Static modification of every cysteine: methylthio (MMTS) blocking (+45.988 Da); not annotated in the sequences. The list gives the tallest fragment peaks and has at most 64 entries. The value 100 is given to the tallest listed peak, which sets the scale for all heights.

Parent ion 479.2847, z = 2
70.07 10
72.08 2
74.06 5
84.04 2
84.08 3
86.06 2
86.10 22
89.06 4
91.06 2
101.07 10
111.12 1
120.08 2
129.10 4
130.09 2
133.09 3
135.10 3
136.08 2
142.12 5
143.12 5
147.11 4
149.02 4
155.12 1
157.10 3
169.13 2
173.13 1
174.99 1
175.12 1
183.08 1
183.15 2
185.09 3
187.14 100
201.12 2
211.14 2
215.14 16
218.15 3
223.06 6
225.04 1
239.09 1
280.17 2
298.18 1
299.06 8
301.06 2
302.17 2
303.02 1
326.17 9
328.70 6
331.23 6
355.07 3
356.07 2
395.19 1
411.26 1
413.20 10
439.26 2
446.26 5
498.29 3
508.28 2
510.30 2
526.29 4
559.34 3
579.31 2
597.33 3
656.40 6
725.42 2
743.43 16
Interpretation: TISPLDLAK 0.99
Mass error: +0.6 ppm; Matched intensity: 72%; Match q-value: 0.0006; Neutral mass: 956.555 Da; Termini: one end was not made by the enzyme; Stretches of unproven order: T1-I2
Explained peaks:
70.07 10 immonium P
72.08 2 ?
74.06 5 a1+
84.04 2 ?
84.08 3 immonium K-NH3
86.06 2 ?
86.10 22 immonium L/I
89.06 4 ?
91.06 2 ?
101.07 10 ?
111.12 1 ?
120.08 2 ?
129.10 4 y1-H2O+
130.09 2 y1-NH3+
133.09 3 ?
135.10 3 ?
136.08 2 ?
142.12 5 ?
143.12 5 ?
147.11 4 y1+
149.02 4 ?
155.12 1 ?
157.10 3 int(SP-CO)
169.13 2 ?
173.13 1 ?
174.99 1 ?
175.12 1 ?
183.08 1 ?
183.15 2 int(PL-CO)
185.09 3 int(SP)
187.14 100 a2+
201.12 2 y2-NH3+
211.14 2 int(PL)
215.14 16 b2+
218.15 3 y2+
223.06 6 ?
225.04 1 ?
239.09 1 ?
280.17 2 int(ISP-H2O)
298.18 1 int(ISP)
299.06 8 ?
301.06 2 ?
302.17 2 b3+
303.02 1 ?
326.17 9 int(PLD)
328.70 6 y6++
331.23 6 y3+
355.07 3 ?
356.07 2 ?
395.19 1 ?
411.26 1 int(ISPL)
413.20 10 int(SPLD)
439.26 2 ?
446.26 5 y4+
498.29 3 ?
508.28 2 ?
510.30 2 ?
526.29 4 ?
559.34 3 y5+
579.31 2 ?
597.33 3 ?
656.40 6 y6+
725.42 2 y7-H2O+
743.43 16 y7+

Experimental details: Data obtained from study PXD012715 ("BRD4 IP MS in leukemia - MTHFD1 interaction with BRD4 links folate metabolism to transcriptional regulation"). The sample derives from Homo sapiens. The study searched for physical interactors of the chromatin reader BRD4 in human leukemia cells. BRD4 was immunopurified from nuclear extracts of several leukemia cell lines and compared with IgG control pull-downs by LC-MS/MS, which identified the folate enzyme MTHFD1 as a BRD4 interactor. The sample: material: nuclear extract of leukemia cells; treatment: IgG control pull-down; extract: BRD4 immunopurification, on-bead digest. Protease used: trypsin. Spectra were acquired by HCD fragmentation; the instrument was Q Exactive.